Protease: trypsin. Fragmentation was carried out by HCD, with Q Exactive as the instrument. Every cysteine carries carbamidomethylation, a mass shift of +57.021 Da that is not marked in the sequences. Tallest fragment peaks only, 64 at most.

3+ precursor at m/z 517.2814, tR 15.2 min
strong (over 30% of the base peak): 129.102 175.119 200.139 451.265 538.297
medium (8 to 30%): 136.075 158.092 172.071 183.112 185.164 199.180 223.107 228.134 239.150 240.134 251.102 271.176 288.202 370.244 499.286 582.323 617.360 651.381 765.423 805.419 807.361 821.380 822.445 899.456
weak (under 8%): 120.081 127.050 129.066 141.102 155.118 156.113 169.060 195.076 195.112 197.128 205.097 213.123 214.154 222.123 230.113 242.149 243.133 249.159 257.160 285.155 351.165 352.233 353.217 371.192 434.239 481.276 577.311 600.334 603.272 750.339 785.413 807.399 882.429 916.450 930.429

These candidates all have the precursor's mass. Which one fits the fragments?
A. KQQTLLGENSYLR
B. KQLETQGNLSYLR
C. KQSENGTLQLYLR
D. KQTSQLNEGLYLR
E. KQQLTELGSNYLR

Answer: B
Number of matched b and y ions: 5 for A, 13 for B, 4 for C, 4 for D and 5 for E.

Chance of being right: 0.99
Fragment assignments: y4 538.30, y1 175.12, y3 451.27, internal NL-CO 200.14, y5 651.38, y7 822.45, imm Y 136.08, y2 288.20, b2-NH3 240.13, y7-NH3 805.42, y2-NH3 271.18, b4 499.29, b3 370.24, internal NL 228.13, y1-NH3 158.09, y6 765.42, b5-H2O 582.32, internal SY-CO 223.11, internal SY 251.10, b2-H2O 239.15, b8 899.46, internal GN 172.07, b5 600.33, internal LE 243.13, b3-NH3 353.22, b2 257.16, internal TQ 230.11, internal QL 242.15, b7 785.41, internal GNL 285.16, internal QLE 371.19, y3-NH3 434.24, b3-H2O 352.23, b4-H2O 481.28, b2-H2O++ 120.08, b8-NH3 882.43, internal QL-CO 214.15